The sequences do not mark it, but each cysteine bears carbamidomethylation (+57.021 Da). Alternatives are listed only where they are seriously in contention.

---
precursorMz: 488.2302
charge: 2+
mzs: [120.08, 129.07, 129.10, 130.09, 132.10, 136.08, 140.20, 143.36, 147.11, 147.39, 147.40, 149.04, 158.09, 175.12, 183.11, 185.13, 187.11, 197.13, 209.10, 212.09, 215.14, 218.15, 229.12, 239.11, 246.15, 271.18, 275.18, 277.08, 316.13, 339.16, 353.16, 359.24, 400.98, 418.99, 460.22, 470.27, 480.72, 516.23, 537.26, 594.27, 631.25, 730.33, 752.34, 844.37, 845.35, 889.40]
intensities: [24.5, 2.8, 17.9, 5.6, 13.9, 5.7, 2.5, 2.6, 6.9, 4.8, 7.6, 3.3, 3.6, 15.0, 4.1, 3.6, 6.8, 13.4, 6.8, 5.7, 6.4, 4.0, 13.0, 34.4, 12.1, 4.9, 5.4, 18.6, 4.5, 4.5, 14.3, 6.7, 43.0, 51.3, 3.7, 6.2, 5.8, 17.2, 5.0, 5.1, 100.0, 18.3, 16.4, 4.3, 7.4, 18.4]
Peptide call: THNYDVNL (near certain, 99%)
PTMs: none
Theoretical neutral mass: 974.4458 Da
Mass error: +0.1 ppm
Matched intensity: 40%
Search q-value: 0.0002
Precursor neutral mass: 974.446 Da
Order taken from the database: T1-H2
Fragment ions: y1+ (132.10) | y2+ (246.15) | b2+ (239.11) | b3+ (353.16) | b4+ (516.23) | b5+ (631.25) | b5++ (316.13) | b6+ (730.33) | b7+ (844.37) | y2-NH3+ (229.12) | Y immonium (136.08)

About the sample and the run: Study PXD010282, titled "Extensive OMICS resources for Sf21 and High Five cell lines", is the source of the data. The study's record names Spodoptera frugiperda and Trichoplusia ni. Recorded for this sample: strain: High Five; material: cells; extract: tryptic peptides, high pH reversed-phase prefractionated; method: MaxQuant Andromeda peak list, HCD FTMS. enzyme=trypsin. Fragments with a clear isotope pattern were recalculated as singly charged ions.